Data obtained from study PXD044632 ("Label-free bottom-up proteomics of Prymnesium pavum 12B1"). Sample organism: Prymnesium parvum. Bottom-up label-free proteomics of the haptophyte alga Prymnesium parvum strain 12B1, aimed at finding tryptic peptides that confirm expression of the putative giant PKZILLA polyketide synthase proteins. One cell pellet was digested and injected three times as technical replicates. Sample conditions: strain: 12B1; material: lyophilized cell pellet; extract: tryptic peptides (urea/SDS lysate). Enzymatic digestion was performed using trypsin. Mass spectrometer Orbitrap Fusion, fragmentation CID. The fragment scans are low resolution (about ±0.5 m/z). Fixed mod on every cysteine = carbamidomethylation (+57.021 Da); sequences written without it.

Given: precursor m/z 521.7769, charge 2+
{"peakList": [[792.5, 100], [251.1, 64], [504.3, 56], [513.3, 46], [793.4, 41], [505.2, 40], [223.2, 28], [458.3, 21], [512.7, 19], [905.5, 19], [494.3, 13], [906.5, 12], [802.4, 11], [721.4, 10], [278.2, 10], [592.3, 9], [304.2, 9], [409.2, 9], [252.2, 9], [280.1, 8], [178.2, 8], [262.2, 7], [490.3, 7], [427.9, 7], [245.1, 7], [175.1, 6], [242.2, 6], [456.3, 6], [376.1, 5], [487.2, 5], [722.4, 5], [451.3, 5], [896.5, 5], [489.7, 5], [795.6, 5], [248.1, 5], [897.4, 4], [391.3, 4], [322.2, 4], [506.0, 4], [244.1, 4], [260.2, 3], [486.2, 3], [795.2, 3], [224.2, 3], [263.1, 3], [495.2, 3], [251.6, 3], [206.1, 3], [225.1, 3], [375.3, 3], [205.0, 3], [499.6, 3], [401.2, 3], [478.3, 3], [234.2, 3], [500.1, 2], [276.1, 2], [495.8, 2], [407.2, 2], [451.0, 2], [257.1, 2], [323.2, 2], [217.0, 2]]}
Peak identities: 248.1 (y(2)), 592.3 (y(6)), 721.4 (y(7)), 792.5 (y(8)), 905.5 (y(9)), 251.1 (b(2)), 322.2 (b(3)), 451.3 (b(4)), 896.5 (b(9)), 401.2 (y(4)-NH3), 487.2 (y(5)-H2O), 304.2 (b(3)-H2O), 223.2 (a(2)), 512.7 (p-H2O^2+), 722.4 (y(7) isotope), 793.4 (y(8) isotope), 906.5 (y(9) isotope)
First choice: HLAESSGLTK (confident)
Modified residues: none
Calculated mass: 1041.5455 Da
Error: -6.0 ppm
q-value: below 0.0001
Measured neutral mass: 1041.539 Da
Order not shown by the fragments: S5-L8